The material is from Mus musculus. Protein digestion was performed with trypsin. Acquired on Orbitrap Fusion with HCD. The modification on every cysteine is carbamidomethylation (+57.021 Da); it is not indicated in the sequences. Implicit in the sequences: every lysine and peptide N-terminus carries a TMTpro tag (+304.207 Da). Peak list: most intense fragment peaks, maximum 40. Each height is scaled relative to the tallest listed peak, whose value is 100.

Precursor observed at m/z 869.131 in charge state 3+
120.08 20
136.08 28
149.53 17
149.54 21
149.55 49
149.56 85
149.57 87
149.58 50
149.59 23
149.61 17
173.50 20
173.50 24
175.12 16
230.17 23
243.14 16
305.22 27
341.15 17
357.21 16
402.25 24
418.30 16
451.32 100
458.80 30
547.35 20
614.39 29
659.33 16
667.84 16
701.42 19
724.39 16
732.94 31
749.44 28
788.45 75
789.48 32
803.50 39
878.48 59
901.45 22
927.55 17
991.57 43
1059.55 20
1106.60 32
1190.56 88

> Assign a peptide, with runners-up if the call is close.
ELTTEIDNNIEQISSYK (prob. 98%)

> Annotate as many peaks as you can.
451.32 is y1; 788.45 is y4; 878.48 is b5; 991.57 is b6; 1106.60 is b7; 614.39 is y2; 136.08 is imm. Y; 749.44 is b4; 305.22 is intact tag; 547.35 is b2; 701.42 is y3